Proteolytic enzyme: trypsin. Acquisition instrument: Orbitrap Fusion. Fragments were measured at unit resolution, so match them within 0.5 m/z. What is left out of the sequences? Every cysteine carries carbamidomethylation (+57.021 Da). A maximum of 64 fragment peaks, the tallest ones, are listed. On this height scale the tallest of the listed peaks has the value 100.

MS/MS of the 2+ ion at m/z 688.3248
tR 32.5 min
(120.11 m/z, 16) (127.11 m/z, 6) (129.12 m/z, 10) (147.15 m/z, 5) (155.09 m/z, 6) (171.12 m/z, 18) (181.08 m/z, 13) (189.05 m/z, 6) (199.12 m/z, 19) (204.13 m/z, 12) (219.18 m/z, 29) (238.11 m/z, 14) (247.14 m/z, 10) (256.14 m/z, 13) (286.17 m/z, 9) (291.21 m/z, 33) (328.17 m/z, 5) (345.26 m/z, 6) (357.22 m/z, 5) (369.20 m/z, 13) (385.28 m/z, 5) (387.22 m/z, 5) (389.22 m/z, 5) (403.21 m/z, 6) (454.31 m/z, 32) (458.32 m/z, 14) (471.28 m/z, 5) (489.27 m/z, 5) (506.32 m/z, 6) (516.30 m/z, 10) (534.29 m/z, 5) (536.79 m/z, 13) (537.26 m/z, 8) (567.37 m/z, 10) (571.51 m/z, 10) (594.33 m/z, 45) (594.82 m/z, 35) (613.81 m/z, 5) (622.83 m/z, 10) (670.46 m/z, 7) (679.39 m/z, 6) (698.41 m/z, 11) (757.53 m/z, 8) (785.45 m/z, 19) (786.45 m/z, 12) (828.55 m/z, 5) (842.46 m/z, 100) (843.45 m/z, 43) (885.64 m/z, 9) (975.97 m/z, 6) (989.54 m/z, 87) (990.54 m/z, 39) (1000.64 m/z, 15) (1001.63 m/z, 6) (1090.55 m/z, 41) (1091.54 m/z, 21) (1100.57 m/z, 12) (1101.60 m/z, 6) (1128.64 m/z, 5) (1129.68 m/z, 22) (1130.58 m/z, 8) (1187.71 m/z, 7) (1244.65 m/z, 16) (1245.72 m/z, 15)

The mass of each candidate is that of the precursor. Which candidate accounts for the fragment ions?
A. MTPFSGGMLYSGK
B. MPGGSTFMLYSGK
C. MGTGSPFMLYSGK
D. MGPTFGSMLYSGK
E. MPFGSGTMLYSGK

D
Ion matches (b and y): 8 for A, 10 for B, 12 for C, 18 for D and 9 for E.

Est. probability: 0.99
Explained peaks:
ion	m/z
F immonium	120.11
y1-H2O+	129.12
y1+	147.15
b2-H2O+	171.12
b2+	189.05
y2+	204.13
b3+	286.17
y3+	291.21
b4-H2O+	369.20
b4+	387.22
y4+	454.31
a5+	506.32
b5-H2O+	516.30
b5+	534.29
y10-H2O++	536.79
y5+	567.37
y11++	594.33
y12-H2O++	613.81
y12++	622.83
parent-H2O++	679.39
y6+	698.41
y7+	785.45
y7+ iso1	786.45
y8+	842.46
y8+ iso1	843.45
y9+	989.54
y9+ iso1	990.54
y10+	1090.55
y10+ iso1	1091.54
y11+	1187.71
y12+	1244.65
y12+ iso1	1245.72